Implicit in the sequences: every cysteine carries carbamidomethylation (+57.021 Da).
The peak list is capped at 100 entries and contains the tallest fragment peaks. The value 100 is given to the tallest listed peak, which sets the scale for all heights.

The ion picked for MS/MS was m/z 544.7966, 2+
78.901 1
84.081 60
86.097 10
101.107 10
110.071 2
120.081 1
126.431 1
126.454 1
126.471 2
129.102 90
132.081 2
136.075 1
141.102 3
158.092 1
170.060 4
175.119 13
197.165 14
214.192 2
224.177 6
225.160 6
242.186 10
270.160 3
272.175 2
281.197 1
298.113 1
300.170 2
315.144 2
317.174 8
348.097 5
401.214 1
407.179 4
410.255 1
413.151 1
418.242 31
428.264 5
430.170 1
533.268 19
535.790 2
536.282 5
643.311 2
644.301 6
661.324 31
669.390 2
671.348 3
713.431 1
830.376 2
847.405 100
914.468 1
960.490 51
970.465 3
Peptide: KLWQDSGVR 99%
Modifications: none | Formula: C48H77N15O14 | Bonds covered: 6 of 8 | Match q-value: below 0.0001 | Source protein: Guanine nucleotide-binding protein alpha-2 subunit (gsa2, B3KYI9) | Location: 130-138 | Taxon: Sordaria macrospora | Precursor neutral mass: 1087.579 Da | Stretches of unproven order: S6-V8
Annotated peaks: immonium K-NH3 = 84.081; immonium L/I = 86.097; a1 = 101.107; y1-NH3 = 158.092; y1 = 175.119; a2 = 214.192; b2-H2O = 224.177; b2-NH3 = 225.160; b2 = 242.186; LW-CO internal = 272.175; LW internal = 300.170; WQ internal = 315.144; y4-NH3 = 401.214; b3-H2O = 410.255; y4 = 418.242; b3 = 428.264; WQD internal = 430.170; y5 = 533.268; prec-H2O²⁺ = 535.790; prec-NH3²⁺ = 536.282; y6-H2O = 643.311; y6-NH3 = 644.301; y6 = 661.324; b5 = 671.348; y7-NH3 = 830.376; y7 = 847.405; b8 = 914.468; y8 = 960.490

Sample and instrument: Sample origin: Sordaria macrospora. Recorded for this sample: strain: R19027 (wild type); genotype: wild type; genome: PRJNA391581; material: mycelium; time: 7 days; medium: BMM liquid medium; method: trypsin digestion, pH 8. The proteins were cleaved with trypsin.